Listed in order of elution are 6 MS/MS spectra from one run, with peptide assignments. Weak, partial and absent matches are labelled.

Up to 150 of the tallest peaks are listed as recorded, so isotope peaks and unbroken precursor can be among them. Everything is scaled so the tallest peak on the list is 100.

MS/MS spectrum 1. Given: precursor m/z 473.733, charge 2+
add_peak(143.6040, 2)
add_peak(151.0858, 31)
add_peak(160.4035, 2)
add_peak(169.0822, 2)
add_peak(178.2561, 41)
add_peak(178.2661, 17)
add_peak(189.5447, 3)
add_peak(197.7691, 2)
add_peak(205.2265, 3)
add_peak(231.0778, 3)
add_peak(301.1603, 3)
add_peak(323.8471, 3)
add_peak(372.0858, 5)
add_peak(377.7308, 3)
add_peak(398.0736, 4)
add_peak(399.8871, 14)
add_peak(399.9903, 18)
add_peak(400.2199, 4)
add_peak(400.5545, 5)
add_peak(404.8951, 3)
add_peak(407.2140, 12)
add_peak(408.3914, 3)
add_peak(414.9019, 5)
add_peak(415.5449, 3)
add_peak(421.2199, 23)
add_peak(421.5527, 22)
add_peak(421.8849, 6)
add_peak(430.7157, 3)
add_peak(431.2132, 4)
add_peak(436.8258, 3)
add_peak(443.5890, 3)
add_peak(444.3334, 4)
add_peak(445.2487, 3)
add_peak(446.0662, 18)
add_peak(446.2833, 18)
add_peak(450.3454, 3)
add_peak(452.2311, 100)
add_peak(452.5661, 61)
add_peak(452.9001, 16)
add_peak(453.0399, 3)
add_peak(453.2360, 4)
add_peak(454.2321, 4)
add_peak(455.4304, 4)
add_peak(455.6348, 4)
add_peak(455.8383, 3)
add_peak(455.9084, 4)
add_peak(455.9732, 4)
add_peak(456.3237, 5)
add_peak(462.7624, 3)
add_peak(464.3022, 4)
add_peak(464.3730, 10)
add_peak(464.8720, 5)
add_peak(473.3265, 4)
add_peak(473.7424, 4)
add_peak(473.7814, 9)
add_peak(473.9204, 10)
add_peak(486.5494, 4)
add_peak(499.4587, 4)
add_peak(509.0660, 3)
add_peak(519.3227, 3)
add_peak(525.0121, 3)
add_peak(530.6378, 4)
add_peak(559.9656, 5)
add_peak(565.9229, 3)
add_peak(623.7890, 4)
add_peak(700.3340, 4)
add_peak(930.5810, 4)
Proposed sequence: no reliable match
Measured neutral mass: 945.451 Da

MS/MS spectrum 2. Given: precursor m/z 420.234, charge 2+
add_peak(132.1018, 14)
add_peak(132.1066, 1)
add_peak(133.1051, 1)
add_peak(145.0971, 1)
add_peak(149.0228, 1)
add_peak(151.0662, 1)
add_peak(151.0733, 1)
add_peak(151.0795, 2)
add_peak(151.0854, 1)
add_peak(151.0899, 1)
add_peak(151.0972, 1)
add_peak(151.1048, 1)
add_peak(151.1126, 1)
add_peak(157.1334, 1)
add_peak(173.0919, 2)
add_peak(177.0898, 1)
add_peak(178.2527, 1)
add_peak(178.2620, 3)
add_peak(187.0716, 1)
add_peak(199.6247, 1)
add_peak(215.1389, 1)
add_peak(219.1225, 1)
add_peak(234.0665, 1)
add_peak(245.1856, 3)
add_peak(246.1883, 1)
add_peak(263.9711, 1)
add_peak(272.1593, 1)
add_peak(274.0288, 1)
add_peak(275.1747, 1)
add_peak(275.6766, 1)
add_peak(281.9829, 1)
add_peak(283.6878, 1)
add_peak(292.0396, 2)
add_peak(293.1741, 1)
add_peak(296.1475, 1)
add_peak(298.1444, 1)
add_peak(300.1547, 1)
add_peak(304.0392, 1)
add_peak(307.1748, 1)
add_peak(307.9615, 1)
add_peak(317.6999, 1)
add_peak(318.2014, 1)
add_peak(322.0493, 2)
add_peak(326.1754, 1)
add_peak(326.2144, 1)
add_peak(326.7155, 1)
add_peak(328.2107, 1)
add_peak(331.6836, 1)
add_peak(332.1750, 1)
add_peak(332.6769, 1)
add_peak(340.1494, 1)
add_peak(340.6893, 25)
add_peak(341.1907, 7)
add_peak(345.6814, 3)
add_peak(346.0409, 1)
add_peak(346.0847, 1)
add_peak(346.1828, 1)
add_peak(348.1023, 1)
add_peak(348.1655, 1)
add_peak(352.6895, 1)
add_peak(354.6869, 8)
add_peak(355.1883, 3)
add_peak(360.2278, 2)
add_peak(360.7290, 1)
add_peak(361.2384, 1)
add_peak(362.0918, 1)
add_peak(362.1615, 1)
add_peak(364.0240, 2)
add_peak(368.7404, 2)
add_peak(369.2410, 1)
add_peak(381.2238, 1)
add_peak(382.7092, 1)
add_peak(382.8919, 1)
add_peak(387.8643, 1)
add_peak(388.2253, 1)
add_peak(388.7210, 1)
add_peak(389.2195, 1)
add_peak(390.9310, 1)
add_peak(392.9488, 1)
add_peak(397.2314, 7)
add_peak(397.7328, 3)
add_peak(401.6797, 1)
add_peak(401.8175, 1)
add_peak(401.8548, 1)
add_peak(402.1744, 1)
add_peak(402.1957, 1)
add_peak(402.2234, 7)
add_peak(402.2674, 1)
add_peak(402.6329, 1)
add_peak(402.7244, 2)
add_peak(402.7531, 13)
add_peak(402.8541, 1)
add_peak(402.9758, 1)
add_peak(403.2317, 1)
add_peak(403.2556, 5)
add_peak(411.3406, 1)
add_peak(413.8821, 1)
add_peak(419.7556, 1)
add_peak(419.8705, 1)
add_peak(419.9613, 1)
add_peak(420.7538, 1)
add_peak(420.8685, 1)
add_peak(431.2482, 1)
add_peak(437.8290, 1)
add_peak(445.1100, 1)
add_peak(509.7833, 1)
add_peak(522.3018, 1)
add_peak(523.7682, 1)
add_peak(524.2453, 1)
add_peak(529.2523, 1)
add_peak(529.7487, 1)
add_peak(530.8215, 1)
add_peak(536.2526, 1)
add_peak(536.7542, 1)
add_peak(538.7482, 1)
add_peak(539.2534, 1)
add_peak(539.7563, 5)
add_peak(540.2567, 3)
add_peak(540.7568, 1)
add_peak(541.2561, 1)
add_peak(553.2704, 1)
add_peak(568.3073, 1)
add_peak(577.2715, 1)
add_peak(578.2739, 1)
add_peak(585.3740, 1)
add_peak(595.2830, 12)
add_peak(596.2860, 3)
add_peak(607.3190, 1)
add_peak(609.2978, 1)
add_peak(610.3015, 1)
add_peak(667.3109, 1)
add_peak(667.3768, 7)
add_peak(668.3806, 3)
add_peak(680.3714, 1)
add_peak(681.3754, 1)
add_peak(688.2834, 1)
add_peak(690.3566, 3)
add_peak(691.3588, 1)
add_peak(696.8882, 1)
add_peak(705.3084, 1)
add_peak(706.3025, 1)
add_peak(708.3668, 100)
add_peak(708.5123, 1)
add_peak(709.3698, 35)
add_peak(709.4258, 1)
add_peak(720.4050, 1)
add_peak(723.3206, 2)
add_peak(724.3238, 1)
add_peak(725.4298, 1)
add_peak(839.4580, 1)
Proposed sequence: TAVHDAIL
Chance of being right: 0.85
From protein: Small ribosomal subunit protein eS7 (RPS7, P62081); Taxon: Homo sapiens; Measured neutral mass: 838.453 Da
Ions assigned: y1 132.10, y1 M+1 133.11, a2 145.10, b2 173.09, DA internal 187.07, y2 245.19, y2 M+1 246.19, b3 272.16, b6^2 298.14, DAI internal 300.15, b7-H2O^2 345.68, b7-H2O^2 M+1 346.18, b7^2 354.69, b7^2 M+1 355.19, y4 431.25, b5 524.25, y5 568.31, b6-H2O 577.27, b6-H2O M+1 578.27, b6 595.28, b6 M+1 596.29, y6 667.38, y6 M+1 668.38, a7 680.37, a7 M+1 681.38, b7-H2O 690.36, b7-H2O M+1 691.36, b7 708.37, b7 M+1 709.37, y7-H2O 720.41, prec 839.46

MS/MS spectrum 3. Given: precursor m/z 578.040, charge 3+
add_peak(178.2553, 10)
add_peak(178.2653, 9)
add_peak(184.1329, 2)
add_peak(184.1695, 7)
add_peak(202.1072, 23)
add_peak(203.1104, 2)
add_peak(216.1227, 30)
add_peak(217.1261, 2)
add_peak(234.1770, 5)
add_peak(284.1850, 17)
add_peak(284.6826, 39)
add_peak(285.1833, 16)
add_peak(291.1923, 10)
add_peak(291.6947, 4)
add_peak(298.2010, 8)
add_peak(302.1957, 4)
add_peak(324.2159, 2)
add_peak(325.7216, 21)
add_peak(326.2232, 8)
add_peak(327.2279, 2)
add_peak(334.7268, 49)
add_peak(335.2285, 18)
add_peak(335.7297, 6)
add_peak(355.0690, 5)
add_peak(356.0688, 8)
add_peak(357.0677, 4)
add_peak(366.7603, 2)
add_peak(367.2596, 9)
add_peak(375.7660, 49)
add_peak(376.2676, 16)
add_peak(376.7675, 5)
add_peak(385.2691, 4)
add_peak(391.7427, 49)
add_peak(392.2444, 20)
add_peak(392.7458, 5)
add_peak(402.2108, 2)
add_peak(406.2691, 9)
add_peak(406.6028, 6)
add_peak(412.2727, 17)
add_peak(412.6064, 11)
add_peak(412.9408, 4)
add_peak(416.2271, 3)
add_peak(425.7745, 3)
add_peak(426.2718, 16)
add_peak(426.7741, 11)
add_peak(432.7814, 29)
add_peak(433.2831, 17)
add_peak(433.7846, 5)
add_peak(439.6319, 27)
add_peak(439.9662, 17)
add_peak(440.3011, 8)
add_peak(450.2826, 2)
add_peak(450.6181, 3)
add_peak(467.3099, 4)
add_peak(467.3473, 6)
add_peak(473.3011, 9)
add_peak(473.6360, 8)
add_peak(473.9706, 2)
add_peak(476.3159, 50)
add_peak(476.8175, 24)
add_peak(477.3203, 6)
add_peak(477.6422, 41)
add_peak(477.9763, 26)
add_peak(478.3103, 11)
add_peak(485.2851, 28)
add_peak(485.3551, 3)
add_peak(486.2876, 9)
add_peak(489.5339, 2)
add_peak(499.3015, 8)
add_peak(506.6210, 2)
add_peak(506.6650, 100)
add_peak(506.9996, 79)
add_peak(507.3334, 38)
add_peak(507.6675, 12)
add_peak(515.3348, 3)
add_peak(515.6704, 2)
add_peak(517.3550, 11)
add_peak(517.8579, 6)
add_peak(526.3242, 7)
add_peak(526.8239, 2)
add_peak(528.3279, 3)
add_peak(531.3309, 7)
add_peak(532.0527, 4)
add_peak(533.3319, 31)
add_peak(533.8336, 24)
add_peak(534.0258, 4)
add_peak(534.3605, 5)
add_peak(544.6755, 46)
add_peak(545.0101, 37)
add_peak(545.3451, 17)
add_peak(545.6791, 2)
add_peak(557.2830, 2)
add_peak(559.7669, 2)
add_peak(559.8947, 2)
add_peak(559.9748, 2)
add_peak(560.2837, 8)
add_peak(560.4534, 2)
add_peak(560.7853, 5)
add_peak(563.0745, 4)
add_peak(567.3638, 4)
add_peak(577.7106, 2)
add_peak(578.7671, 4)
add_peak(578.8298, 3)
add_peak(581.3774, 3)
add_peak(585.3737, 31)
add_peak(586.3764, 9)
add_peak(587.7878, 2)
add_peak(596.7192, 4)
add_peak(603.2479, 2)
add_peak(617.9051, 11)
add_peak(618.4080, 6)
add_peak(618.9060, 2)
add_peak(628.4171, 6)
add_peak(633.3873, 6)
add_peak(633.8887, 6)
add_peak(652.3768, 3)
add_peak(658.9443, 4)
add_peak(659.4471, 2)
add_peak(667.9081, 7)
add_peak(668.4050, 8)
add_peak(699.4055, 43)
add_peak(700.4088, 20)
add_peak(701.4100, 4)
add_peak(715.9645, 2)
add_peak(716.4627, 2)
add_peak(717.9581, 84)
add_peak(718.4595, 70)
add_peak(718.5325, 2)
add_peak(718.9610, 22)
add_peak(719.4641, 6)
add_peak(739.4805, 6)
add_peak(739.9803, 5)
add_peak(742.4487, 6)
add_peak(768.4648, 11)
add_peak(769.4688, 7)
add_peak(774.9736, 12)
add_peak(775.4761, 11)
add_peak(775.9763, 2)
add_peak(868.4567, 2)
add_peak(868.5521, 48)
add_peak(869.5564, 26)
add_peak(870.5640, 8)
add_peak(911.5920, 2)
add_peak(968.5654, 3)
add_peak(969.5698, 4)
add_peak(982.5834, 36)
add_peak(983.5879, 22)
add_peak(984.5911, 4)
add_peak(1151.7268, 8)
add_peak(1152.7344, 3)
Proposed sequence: not identified
Measured neutral mass: 1731.098 Da

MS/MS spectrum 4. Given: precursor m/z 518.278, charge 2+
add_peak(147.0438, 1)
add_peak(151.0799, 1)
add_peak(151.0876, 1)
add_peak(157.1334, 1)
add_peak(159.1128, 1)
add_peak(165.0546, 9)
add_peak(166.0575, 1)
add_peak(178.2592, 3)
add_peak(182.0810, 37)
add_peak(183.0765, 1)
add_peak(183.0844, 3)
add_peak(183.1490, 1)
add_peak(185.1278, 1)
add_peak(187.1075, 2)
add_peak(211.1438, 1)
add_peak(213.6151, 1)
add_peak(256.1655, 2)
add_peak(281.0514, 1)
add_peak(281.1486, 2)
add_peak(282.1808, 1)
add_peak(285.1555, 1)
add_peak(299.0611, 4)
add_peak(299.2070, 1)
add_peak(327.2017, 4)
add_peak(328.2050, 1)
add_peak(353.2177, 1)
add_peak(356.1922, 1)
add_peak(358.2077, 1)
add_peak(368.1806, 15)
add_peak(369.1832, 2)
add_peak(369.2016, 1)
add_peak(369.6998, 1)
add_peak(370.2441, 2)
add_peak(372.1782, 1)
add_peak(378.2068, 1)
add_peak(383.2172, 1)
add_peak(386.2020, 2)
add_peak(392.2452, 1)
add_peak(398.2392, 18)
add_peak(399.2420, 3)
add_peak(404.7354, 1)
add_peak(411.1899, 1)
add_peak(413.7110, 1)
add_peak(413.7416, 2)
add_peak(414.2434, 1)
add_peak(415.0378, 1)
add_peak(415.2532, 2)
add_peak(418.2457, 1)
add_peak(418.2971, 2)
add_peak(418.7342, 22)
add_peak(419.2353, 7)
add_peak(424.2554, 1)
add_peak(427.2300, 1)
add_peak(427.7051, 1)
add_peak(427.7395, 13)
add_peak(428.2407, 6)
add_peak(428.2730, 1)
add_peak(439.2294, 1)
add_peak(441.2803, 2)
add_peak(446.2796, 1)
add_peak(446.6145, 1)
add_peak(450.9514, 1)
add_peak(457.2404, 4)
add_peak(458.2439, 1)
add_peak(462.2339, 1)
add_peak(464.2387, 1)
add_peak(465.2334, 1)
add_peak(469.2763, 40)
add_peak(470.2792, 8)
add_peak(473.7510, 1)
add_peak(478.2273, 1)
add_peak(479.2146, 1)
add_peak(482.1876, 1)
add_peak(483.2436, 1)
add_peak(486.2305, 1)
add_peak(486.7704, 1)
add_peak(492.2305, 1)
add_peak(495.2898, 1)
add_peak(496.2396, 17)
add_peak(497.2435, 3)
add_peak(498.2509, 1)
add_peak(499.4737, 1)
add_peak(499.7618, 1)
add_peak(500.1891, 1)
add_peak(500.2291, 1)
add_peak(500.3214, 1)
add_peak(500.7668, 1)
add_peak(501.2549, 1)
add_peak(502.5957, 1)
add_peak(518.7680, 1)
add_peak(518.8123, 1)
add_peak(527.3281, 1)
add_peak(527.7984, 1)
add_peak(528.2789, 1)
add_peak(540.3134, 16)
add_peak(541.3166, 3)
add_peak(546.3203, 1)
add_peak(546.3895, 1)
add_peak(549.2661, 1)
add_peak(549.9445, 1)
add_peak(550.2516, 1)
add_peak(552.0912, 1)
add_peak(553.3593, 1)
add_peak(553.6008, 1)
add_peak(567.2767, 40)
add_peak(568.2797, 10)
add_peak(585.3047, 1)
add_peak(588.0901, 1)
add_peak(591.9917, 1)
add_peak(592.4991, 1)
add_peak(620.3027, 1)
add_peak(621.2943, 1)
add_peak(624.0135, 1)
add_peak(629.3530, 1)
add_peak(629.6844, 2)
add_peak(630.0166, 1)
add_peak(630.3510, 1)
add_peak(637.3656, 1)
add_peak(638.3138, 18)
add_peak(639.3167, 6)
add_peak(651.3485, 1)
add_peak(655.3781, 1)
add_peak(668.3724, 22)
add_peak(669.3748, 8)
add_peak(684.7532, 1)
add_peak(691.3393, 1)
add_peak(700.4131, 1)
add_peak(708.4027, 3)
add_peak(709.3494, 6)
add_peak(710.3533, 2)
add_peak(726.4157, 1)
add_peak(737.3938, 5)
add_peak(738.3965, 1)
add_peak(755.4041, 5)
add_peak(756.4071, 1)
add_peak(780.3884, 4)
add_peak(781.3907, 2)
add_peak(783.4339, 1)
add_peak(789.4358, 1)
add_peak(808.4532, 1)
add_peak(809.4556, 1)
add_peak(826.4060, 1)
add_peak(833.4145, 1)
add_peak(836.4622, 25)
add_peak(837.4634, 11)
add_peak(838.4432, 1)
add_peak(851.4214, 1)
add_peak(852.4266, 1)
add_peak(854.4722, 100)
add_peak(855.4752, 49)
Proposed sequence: LAAAKEAAQY
Chance of being right: 0.45
Other possibilities: AAALAAADPPPA (0.40)
More than one peptide fits the precursor and some of the fragments.
Measured neutral mass: 1034.541 Da
Ions assigned (first sequence): a2 157.13, y1 182.08, y1 M+1 183.08, b2 185.13, b3 256.17, a4 299.21, b4 327.20, b4 M+1 328.21, b9-H2O^2 418.73, b9-H2O^2 M+1 419.24, b9^2 427.74, b9^2 M+1 428.24, b7-H2O 637.37, b7 655.38, y6-H2O 691.34, b8-H2O 708.40, y6 709.35, y6 M+1 710.35, b8 726.42, y7 780.39, y7 M+1 781.39, y8-H2O 833.41, b9-H2O 836.46, b9-H2O M+1 837.46, y8 851.42, y8 M+1 852.43, b9 854.47, b9 M+1 855.48

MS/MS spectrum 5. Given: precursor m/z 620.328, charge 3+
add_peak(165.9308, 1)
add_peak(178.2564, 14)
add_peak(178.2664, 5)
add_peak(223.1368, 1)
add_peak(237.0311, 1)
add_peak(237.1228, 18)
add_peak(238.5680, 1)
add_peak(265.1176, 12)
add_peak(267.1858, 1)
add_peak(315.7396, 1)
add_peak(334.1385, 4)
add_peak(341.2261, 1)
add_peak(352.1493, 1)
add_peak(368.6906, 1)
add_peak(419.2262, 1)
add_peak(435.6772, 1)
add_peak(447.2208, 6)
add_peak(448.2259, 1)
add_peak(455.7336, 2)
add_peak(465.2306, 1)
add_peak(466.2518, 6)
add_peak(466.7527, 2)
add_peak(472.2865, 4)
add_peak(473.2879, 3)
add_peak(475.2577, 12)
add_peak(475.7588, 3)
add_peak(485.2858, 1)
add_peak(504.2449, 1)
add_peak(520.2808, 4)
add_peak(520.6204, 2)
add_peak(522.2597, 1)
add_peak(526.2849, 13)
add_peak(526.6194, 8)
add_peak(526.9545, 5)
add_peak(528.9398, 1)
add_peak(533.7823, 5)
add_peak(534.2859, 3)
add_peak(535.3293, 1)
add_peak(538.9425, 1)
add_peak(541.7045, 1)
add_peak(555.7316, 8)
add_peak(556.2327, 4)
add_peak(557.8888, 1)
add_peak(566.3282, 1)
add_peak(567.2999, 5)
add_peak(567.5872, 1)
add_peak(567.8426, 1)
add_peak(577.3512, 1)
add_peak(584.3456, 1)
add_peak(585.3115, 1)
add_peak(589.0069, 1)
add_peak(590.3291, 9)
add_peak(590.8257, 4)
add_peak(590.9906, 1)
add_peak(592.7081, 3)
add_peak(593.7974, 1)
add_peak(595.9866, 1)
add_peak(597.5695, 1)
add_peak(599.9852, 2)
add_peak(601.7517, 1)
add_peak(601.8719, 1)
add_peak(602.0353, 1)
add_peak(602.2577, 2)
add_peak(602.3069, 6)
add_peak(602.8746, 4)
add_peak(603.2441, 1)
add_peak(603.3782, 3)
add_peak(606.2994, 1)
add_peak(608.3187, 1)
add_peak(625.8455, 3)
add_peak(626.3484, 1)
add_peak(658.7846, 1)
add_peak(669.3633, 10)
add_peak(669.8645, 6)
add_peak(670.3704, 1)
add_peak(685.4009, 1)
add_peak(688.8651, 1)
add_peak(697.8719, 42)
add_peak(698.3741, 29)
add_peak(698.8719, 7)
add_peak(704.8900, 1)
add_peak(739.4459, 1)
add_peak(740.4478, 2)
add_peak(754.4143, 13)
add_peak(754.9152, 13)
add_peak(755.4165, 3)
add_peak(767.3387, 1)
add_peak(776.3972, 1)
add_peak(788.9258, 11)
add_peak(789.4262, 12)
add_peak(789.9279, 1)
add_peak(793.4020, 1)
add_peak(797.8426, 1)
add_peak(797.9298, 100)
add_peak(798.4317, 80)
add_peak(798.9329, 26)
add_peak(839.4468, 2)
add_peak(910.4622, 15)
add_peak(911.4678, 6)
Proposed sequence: TYSLGSALRPSTSRSLY
Chance of being right: 0.99
From protein: Vimentin (VIM, P08670); Taxon: Homo sapiens; Measured neutral mass: 1857.962 Da
Ions assigned: a2 237.12, b2 265.12, b3-H2O 334.14, ALR internal 341.23, b3 352.15, b4-H2O 447.22, b4-H2O M+1 448.23, y8^2 455.73, b4 465.23, b9-H2O^2 466.25, b9-H2O^2 M+1 466.75, b9^2 475.26, b9^2 M+1 475.76, b5-H2O 504.24, b5 522.26, y9^2 533.78, y9^2 M+1 534.29, b11^2 567.30, y10^2 590.33, y10^2 M+1 590.83, y11^2 625.85, y11^2 M+1 626.35, y12^2 669.36, y12^2 M+1 669.86, y12^2 M+2 670.37, y13-H2O^2 688.87, y13^2 697.87, y13^2 M+1 698.37, y13^2 M+2 698.87, y14^2 754.41, y14^2 M+1 754.92, y14^2 M+2 755.42, y15-H2O^2 788.93, y15-H2O^2 M+1 789.43, y15-H2O^2 M+2 789.93, b8 793.40, y15^2 797.93, y15^2 M+1 798.43, y15^2 M+2 798.93, b16^2 839.45, y8 910.46, y8 M+1 911.47

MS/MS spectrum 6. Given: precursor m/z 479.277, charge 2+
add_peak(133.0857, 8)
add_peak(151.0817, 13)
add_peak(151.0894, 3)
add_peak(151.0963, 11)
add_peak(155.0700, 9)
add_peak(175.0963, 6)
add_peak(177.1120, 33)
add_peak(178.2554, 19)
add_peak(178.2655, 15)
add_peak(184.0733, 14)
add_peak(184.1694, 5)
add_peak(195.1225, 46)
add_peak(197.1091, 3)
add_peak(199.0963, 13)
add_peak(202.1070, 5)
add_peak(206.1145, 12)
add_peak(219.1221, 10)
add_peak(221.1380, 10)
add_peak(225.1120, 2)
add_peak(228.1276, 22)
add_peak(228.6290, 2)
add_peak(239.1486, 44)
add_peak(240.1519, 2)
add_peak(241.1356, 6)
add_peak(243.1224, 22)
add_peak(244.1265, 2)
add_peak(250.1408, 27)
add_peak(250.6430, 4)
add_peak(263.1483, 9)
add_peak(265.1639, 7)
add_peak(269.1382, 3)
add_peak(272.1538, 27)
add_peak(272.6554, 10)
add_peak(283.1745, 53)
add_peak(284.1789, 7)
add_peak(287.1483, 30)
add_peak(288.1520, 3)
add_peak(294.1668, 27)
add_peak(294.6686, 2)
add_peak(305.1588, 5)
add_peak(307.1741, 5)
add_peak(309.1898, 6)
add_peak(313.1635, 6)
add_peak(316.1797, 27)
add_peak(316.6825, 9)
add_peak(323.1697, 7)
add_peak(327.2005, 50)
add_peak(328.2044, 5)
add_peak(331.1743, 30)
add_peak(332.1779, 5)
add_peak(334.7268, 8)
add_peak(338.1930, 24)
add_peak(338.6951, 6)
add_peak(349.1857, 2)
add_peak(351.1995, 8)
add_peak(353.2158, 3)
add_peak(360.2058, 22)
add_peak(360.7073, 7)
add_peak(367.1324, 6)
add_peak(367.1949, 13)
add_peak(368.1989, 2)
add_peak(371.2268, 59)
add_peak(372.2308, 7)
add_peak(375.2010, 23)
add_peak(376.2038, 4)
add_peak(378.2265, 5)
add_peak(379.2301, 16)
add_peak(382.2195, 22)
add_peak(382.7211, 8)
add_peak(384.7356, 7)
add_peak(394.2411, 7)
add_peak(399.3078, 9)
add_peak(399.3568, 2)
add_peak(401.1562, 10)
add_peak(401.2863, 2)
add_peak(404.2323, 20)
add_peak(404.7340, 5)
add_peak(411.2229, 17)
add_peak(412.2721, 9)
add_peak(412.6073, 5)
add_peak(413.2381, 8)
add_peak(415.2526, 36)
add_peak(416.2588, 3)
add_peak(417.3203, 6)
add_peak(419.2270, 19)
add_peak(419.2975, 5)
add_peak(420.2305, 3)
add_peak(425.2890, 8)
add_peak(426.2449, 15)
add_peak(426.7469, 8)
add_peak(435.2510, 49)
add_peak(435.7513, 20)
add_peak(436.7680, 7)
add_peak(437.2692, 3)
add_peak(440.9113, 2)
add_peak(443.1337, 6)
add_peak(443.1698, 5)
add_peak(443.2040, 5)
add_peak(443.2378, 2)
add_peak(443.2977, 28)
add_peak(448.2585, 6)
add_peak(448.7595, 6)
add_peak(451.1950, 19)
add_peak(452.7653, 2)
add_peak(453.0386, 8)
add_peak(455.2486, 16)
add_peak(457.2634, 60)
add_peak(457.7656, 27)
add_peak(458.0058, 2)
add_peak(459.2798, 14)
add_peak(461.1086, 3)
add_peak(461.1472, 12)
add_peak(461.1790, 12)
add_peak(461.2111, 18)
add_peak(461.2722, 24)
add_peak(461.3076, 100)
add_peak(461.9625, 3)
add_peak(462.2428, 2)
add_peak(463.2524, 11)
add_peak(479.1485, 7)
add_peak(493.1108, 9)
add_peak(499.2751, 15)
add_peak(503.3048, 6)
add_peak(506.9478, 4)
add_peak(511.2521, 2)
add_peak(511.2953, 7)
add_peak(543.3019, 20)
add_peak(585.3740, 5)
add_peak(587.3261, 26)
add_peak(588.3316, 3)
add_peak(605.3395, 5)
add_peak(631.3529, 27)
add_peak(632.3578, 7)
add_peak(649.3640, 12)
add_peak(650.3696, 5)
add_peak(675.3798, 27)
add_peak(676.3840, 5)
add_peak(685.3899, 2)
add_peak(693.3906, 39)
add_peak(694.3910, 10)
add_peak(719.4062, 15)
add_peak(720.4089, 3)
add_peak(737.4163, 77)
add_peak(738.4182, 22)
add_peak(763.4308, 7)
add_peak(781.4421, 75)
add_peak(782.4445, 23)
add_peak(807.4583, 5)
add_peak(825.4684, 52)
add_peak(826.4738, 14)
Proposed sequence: unidentified
Measured neutral mass: 956.539 Da

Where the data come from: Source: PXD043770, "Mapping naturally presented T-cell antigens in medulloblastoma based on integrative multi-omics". The sample under study is from Homo sapiens. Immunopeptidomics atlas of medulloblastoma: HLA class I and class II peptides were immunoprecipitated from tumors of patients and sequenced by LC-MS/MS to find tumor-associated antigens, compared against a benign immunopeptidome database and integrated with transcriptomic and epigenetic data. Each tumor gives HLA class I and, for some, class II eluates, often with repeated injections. Experimental condition: material: brain tumor tissue; clinical group: medulloblastoma; extract: HLA class I immunoprecipitation (W6/32). Which protease was used? None; the peptides were measured undigested. Fragmentation by CID; spectra measured on Orbitrap Fusion Lumos.